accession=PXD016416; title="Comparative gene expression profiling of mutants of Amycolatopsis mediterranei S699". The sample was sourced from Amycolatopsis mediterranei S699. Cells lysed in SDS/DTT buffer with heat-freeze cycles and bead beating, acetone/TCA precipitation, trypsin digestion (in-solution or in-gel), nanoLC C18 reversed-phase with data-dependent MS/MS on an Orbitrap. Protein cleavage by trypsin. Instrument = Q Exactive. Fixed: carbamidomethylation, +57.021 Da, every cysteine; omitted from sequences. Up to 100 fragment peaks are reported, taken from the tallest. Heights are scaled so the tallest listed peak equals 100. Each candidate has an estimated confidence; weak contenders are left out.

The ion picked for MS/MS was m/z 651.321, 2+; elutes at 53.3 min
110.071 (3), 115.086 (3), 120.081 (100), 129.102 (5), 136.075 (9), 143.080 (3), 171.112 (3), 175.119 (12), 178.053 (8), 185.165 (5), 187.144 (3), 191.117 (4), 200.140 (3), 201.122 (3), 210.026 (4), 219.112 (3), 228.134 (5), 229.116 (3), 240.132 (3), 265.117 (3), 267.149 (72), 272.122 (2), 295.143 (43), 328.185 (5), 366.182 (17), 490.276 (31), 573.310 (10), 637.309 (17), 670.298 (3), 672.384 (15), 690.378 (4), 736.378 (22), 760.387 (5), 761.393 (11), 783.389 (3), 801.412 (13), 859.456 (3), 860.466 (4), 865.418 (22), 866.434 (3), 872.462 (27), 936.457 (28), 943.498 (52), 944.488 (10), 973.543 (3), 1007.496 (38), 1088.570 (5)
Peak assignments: y1 +R 175.119 | y4 +PAF 490.276 | y5 +M[+15.9949] 637.309 | y6 +V 736.378 | y7 +E 865.418 | y8 +A 936.457 | y9 +A 1007.496 | b2 +FF 295.143 | b3 +A 366.182 | y5-CH4SO 573.310 | y6-CH4SO 672.384 | y8-CH4SO 872.462 | y9-CH4SO 943.498 | a2 267.149 | internal AA-CO 115.086 | internal AA 143.080 | internal FA-CO 191.117 | internal EV-CO 201.122 | internal FA 219.112 | internal EV 229.116 | internal AAE 272.122 | imm(F) 120.081
Proposed sequence: FFAAEVM[+15.9949]PAFR
Conf.: very high, 99%
Competing matches: nothing close
Modifications: oxidation on M7 | Monoisotopic mass: 1300.6274 Da | Backbone bonds with an ion: 7 of 10 | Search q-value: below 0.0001 | From protein: Luciferase family protein (RAM_03290, A0A9R0U642) | Position in protein: 346-356 | Taxon: Amycolatopsis mediterranei | Measured neutral mass: 1300.627 Da